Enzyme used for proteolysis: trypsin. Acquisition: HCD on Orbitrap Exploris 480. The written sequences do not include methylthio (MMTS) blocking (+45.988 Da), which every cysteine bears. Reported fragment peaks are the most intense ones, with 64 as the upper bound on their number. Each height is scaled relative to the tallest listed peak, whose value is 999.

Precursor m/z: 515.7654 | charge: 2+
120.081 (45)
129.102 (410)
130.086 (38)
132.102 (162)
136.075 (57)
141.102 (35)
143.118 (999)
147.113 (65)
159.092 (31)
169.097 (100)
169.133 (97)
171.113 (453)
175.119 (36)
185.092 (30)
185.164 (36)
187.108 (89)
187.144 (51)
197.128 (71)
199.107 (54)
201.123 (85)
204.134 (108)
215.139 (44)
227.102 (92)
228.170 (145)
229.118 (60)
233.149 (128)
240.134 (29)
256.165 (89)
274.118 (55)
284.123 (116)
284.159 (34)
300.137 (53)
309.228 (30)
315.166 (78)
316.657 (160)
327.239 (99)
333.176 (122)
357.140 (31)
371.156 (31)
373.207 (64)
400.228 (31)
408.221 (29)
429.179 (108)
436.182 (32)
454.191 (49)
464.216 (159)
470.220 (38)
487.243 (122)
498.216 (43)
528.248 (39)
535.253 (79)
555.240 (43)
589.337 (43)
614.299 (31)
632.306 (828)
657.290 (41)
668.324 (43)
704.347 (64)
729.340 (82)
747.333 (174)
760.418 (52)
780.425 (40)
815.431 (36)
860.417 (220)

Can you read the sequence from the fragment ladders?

The 2+ precursor ion, m/z 515.7654, has neutral mass 1029.516 Da.

Start at 19.018 (water plus a proton) and follow the y series from the C-terminus:
y1 147.113: +128.095 = K
y2 204.134: +57.021 = G
y3 333.176: +129.042 = E
y4 464.216: +131.040 = M
y5 535.253: +71.037 = A
y6 632.306: +97.053 = P
y7 747.333: +115.027 = D
y8 860.417: +113.084 = L/I
Last y ion to whole peptide (MH+): 170.11 = a gap (could be A + V, or G + L/I, in either order)

That gives [170.11]LDPAMEGK; these steps do not settle the rest. Any L could be I.

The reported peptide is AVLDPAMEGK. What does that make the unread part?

- AV: calculated 170.106, observed 170.11
Calculated mass 1029.516 Da; observed 1029.516 Da.

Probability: 99%
Peak labels: a2 at 143.118 | y6 at 632.306 | b2 at 171.113 | y1-H2O at 129.102 | y8 at 860.417 | y7 at 747.333 | y6^2+ at 316.657 | y4 at 464.216 | y3 at 333.176 | DPA internal at 284.123 | y2 at 204.134 | PAME internal at 429.179 | PA internal at 169.097 | y2-NH3 at 187.108 | LD-CO internal at 201.123 | y5 at 535.253 | y3-H2O at 315.166 | y1 at 147.113 | LD internal at 229.118 | PAM internal at 300.137 | y1-NH3 at 130.086 | PA-CO internal at 141.102 | y6-H2O at 614.299